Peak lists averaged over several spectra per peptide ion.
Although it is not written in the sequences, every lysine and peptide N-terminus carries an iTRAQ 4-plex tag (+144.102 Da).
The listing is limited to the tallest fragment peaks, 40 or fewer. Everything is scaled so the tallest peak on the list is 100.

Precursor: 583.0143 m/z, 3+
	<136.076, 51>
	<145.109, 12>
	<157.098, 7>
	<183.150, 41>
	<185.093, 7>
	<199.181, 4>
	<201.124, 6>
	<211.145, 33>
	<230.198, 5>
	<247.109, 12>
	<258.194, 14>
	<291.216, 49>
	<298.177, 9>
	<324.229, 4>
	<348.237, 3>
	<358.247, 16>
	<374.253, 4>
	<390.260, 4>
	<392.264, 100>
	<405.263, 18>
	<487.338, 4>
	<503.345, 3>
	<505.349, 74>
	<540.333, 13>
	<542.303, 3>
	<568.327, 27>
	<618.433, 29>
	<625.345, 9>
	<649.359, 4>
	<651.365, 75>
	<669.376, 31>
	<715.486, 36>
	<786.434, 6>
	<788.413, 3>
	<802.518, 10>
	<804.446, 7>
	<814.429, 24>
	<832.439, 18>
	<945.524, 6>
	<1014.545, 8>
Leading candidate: LFYTYLSPLITK (0.99)
Explained intensity: 93% | Residues whose order the peaks leave open: none
Identified fragments:
	<136.076, 51> [Imm-Y]
	<145.109, 12> [intact tag]
	<157.098, 7> [internal-SP-28]
	<183.150, 41> [internal-PL-28]
	<185.093, 7> [internal-SP]
	<199.181, 4> [unknown]
	<201.124, 6> [internal-LS]
	<211.145, 33> [internal-PL]
	<230.198, 5> [a1]
	<247.109, 12> [unknown]
	<258.194, 14> [b1]
	<291.216, 49> [y1]
	<298.177, 9> [internal-LSP]
	<324.229, 4> [internal-PLI]
	<348.237, 3> [unknown]
	<358.247, 16> [y5^2]
	<374.253, 4> [y2-18]
	<390.260, 4> [unknown]
	<392.264, 100> [y2]
	<405.263, 18> [b2]
	<487.338, 4> [y3-18]
	<503.345, 3> [unknown]
	<505.349, 74> [y3]
	<540.333, 13> [a3]
	<542.303, 3> [unknown]
	<568.327, 27> [b3]
	<618.433, 29> [y4]
	<625.345, 9> [unknown]
	<649.359, 4> [unknown]
	<651.365, 75> [b4-18]
	<669.376, 31> [b4]
	<715.486, 36> [y5]
	<786.434, 6> [unknown]
	<788.413, 3> [unknown]
	<802.518, 10> [y6]
	<804.446, 7> [a5]
	<814.429, 24> [b5-18]
	<832.439, 18> [b5]
	<945.524, 6> [b6]
	<1014.545, 8> [b7-18]

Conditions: Derived from Plasmodium falciparum. Method used for fragmentation: HCD.